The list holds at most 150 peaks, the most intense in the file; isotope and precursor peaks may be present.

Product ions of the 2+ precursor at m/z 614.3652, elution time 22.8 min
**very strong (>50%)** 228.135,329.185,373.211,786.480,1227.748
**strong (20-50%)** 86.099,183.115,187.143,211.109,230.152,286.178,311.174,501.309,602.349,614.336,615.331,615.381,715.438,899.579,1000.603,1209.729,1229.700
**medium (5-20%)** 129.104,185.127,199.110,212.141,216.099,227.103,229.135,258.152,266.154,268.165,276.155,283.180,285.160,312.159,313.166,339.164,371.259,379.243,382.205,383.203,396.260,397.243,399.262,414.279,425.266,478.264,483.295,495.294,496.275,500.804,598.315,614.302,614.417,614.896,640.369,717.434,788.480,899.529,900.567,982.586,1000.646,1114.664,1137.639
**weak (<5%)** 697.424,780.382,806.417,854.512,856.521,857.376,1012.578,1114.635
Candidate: LNTIAITKPEK
Probability: 0.99
Also possible: none close
Modified residues: none; Molecular formula: C55H98N14O17; Intensity explained: 57%; Backbone bonds with an ion: 9 of 10; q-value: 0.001; Order not fixed by the main ion series: E10-K11
Labelled peaks: 786.48: y7; 373.21: y3; 329.19: b3; 228.14: b2; 230.15: internal TK; 1000.60: y9; 311.17: b3-H2O; 715.44: y6; 501.31: y4; 602.35: y5; 86.10: imm L/I; 286.18: internal TIA; 211.11: b2-NH3; 276.16: y2; 185.13: internal IA; 216.10: internal NT; 495.29: b5-H2O; 129.10: y1-H2O; 227.10: internal PE; 268.17: internal TIA-H2O; 496.28: b5-NH3; 982.59: y9-H2O; 212.14: internal TK-H2O; 483.30: y4-H2O; 399.26: internal TIAI; 500.80: y9(2+); 199.11: internal PE-CO; 312.16: b3-NH3; 1114.64: y10; 697.42: y6-H2O

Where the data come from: Biological source: Schistosoma haematobium. Sample details: run type: fraction series; strain: Egyptian strain; extract: OFFGEL fraction, trypsin digest; fraction: 23. The sample was digested using trypsin. Source instrument: TripleTOF 5600.